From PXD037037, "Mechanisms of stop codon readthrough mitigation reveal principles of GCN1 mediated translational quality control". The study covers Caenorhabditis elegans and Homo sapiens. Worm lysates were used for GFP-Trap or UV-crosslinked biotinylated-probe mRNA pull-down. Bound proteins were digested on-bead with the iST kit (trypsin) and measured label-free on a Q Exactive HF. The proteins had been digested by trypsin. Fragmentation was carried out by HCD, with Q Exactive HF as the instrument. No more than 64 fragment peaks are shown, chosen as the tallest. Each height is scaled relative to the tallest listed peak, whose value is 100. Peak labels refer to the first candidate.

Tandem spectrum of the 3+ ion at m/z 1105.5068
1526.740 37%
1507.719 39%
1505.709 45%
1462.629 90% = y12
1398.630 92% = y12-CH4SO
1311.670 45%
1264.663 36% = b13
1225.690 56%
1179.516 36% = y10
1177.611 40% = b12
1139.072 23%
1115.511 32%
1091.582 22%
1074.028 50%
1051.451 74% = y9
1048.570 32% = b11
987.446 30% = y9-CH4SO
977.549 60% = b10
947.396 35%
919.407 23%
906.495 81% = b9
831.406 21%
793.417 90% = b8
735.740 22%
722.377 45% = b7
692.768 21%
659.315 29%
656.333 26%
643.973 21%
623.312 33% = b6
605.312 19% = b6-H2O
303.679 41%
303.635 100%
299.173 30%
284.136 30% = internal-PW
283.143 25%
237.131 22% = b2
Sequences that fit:
#1 VHLDSAVALAAESPVNMM[+15.9949]PWQGDTNNM[+15.9949]IDR, 45%
#2 VHLDSAVALAAESPVNM[+15.9949]MPWQGDTNNM[+15.9949]IDR, 45%
The fragments leave the site open.
From protein: CLK4-associating serine/arginine rich protein (CLASRP, Q8N2M8); Residues: 50-79